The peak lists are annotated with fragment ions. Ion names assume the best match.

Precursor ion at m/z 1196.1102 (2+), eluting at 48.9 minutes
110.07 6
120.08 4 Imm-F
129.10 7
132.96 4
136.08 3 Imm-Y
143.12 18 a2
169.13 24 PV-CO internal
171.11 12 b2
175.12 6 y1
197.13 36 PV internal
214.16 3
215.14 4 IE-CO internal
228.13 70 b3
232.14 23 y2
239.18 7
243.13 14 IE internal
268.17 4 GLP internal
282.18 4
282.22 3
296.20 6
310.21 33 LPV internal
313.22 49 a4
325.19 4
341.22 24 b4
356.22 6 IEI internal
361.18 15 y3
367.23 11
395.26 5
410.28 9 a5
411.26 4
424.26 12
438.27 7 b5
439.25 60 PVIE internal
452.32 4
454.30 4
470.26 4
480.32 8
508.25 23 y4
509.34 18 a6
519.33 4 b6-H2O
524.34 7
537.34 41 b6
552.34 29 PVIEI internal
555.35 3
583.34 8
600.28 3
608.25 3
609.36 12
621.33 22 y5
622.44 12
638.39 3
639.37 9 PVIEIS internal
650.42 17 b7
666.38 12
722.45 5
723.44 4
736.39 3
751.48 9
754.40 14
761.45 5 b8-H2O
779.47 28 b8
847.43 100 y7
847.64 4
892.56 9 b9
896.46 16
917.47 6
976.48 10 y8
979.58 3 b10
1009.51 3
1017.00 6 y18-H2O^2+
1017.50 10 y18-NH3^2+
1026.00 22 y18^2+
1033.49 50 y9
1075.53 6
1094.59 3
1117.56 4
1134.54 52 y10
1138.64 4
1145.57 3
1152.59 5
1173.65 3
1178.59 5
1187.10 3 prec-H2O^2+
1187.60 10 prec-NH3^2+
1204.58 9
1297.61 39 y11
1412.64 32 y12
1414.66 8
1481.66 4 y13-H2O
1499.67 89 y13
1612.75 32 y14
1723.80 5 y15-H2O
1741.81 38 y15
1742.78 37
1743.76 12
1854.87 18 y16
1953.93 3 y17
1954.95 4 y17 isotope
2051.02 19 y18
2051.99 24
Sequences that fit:
#1 GLGLPVIEISDYTGEPELFEGR (confident)
PTMs: none | Calculated mass: 2390.2006 Da | Mass error: +2.2 ppm | Matched intensity: 77% | Bond coverage: 19 of 21 | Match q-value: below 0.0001 | Protein match: Bifunctional purine biosynthesis protein PurH (purH, B2URE6) | Protein's organism: Akkermansia muciniphila | Precursor neutral mass: 2390.206 Da

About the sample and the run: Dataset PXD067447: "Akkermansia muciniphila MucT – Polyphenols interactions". Sample source (organism): Akkermansia muciniphila ATCC BAA-835. Sample conditions: strain: MucT (ATCC BAA-835); material: cells; medium: basal medium; treatment: vehicle control; time: 21 h. The enzyme used for digestion was trypsin. Fragmentation by HCD; spectra measured on Orbitrap Exploris 480.